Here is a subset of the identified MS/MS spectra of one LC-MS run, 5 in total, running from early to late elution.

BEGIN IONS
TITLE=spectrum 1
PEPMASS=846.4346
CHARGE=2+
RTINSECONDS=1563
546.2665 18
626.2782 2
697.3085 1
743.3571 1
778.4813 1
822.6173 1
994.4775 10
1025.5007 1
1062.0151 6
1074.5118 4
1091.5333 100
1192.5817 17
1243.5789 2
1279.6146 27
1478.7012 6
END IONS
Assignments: 626.28 = y_4; 697.31 = y_5; 994.48 = y_8; 1091.53 = y_9; 546.27 = y_9++; 1192.58 = y_10; 1279.61 = y_11; 1478.70 = y_13; 1074.51 = y_9-NH3
Sequences that fit:
  VLAQSTPPSLAC(+57.02)YQR picked at isotope +1 (confident)
Molecular formula: C73H119N21O23S
Share of listed intensity explained: 93%
Bond coverage: 7 of 14
Protein: Chaperone protein ClpC1, chloroplastic (CLPC1, Q9FI56)
Taxon: Arabidopsis thaliana
Residues the ladder does not order: V1-L2, A3-Q4, P8-L10, C12-R15

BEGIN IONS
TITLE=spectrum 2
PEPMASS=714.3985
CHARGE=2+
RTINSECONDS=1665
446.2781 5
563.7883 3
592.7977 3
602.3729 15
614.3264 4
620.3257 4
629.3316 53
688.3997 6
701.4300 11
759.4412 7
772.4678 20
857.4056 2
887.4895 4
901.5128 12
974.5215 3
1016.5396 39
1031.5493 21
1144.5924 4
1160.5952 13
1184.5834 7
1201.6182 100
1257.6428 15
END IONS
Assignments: 446.28 = y_4; 701.43 = y_6; 772.47 = y_7; 901.51 = y_8; 1016.54 = y_9; 1144.59 = y_10; 1201.62 = y_11; 1184.58 = y_11-NH3; 592.80 = y_11-NH3++
Sequences that fit:
  IIGQDEAVK(+27.99)AISR (probable)
Molecular formula: C61H106N18O21
Share of listed intensity explained: 57%
Bond coverage: 7 of 12
Protein: Chaperone protein ClpC1, chloroplastic (CLPC1, Q9FI56)
Taxon: Arabidopsis thaliana
Residues the ladder does not order: V8-K9, A10-R13

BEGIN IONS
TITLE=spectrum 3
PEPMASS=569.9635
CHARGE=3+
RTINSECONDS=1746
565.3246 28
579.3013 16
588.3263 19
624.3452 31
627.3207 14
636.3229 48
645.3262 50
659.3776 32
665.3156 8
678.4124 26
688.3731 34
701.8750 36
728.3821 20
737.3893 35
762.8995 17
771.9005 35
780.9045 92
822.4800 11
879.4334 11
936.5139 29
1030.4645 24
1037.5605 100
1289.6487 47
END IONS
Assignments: 822.48 = y_7; 936.51 = y_8; 1037.56 = y_9; 1289.65 = y_11; 645.33 = y_11++; 701.88 = y_12++; 737.39 = y_13++; 780.90 = y_14++; 579.30 = y_10-NH3++; 636.32 = y_11-H2O++; 728.38 = y_13-H2O++; 771.90 = y_14-H2O++
Sequences that fit:
  FSALN(+0.98)HTNYSQLALK (probable)
Molecular formula: C77H118N20O24
Share of listed intensity explained: 68%
Bond coverage: 7 of 14
Residues the ladder does not order: N5-H6, Y9-K15

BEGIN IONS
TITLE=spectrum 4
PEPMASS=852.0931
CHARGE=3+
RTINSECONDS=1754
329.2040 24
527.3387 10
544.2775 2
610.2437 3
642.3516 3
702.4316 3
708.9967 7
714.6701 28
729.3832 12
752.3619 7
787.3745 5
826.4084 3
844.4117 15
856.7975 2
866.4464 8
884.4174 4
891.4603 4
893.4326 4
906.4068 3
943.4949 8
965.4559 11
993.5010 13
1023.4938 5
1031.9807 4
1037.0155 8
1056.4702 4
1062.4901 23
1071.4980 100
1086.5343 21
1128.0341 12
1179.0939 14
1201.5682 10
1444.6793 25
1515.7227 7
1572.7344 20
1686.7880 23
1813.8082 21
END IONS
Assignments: 527.34 = y_5; 642.35 = y_6; 729.38 = y_7; 866.45 = y_8; 1086.53 = y_10; 1201.57 = y_11; 1444.68 = y_14; 1515.72 = y_15; 1572.73 = y_16; 1686.79 = y_17; 893.43 = y_18++; 965.46 = y_20++; 1071.50 = y_22++; 1128.03 = y_23++; 752.36 = y_23+++; 884.42 = y_18-H2O++; 1062.49 = y_22-H2O++
Sequences that fit:
  TVVLPDGSVNGAGSVN(+0.98)GYHSDVVPGR (confident)
Molecular formula: C109H172N32O39
Share of listed intensity explained: 63%
Bond coverage: 14 of 25
Residues the ladder does not order: T1-V3, P5-D6, G7-S8, G13-V15, G17-Y18, V22-R26

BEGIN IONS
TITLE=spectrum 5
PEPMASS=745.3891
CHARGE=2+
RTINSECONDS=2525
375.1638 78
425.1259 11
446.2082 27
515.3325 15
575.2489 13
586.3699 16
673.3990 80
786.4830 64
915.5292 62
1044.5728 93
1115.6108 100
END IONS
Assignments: 515.33 = y_4; 586.37 = y_5; 673.40 = y_6; 786.48 = y_7; 915.53 = y_8; 1044.57 = y_9; 1115.61 = y_10; 375.16 = b_3; 446.21 = b_4; 575.25 = b_5
Sequences that fit:
  (+27.99)-QFAAEEISAQVLR (probable)
Molecular formula: C65H104N18O22
Share of listed intensity explained: 98%
Bond coverage: 7 of 12
Residues the ladder does not order: Q1-A3, Q10-R13

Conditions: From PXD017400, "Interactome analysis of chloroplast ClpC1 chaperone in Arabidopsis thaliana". The sample was obtained from Arabidopsis thaliana. In vivo substrate trapping of the chloroplast chaperone CLPC1 in Arabidopsis thaliana. Rosette leaf extracts from plants expressing STREPII-tagged CLPC1 wild type or a Walker B trap mutant were affinity purified and analysed by gel-slice LC-MS/MS to find enriched interactors. Recorded for this sample: material: rosette leaf, StrepTactin affinity eluate. Protease: trypsin. The data come from Q Exactive.